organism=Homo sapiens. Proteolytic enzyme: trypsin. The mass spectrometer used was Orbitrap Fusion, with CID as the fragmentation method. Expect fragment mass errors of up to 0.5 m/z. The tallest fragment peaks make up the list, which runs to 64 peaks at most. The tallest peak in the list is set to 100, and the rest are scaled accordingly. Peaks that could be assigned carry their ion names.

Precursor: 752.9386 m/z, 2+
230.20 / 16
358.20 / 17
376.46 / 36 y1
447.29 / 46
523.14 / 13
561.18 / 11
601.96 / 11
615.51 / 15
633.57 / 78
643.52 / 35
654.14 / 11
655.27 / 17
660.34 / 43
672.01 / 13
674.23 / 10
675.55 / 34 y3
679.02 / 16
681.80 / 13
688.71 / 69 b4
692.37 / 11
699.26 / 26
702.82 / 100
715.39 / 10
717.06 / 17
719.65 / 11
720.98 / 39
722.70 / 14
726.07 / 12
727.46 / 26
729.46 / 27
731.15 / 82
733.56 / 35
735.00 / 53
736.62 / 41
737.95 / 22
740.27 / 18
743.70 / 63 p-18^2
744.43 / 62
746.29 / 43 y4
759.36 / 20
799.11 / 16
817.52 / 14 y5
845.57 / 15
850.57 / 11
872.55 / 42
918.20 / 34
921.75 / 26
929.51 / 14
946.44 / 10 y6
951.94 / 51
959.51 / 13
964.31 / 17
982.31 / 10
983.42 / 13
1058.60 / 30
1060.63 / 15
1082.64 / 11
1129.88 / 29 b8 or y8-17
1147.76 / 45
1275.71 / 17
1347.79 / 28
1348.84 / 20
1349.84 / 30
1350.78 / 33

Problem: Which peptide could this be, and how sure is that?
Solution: [+229.1629]-ESLEAAK[+42.0106]EK[+229.1629]
Match confidence: 0.90

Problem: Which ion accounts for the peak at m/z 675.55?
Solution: The m/z 675.55 peak is y3, meaning the last 3 residues (KEK), charge 1+.

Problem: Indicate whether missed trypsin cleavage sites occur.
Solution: There are none.